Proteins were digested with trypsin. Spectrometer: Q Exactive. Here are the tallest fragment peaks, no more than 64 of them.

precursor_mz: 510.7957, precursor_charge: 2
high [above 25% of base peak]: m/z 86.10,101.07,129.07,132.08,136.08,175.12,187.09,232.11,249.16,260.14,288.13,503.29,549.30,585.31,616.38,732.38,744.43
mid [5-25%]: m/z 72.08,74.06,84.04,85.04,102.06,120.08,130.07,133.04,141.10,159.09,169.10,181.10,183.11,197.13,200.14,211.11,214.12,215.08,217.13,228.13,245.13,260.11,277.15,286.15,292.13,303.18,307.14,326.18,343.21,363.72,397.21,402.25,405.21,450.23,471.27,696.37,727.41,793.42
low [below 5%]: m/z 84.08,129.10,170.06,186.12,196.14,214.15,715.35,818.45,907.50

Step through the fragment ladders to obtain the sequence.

The precursor's neutral mass is 1019.577 Da, given m/z 510.7957 and charge 2+.

y ladder from the C-terminus, baseline water + proton = 19.018:
y1 175.12: +156.10 = R
y2 303.18: +128.06 = Q
y3 402.25: +99.07 = V
y4 503.29: +101.04 = T
y5 616.38: +113.09 = L/I
y6 744.43: +128.05 = Q
y7 907.50: +163.07 = Y
Taking the last y ion from MH+ leaves 113.08 = L/I

b ladder, starting at 1.007 for a proton, read from the N-terminus:
b2 277.15: +276.14 = possibly L/I + Y
b3 405.21: +128.06 = Q

The match is LYQLTVQR (calculated mass 1019.576 Da). The ladders do not distinguish L from I.

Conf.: 0.99
Labelled peaks:
175.12: y1 +R
303.18: y2 +Q
402.25: y3 +V
503.29: y4 +T
616.38: y5 +L
744.43: y6 +Q
907.50: y7 +Y
277.15: b2 +LY
405.21: b3 +Q
286.15: y2-NH3
727.41: y6-NH3
363.72: y6-H2O²⁺
249.16: a2
200.14: int VQ-CO
228.13: int VQ
292.13: int YQ
72.08: imm. V
74.06: imm. T
84.04: imm. Q-NH3
86.10: imm. L/I
101.07: imm. Q
136.08: imm. Y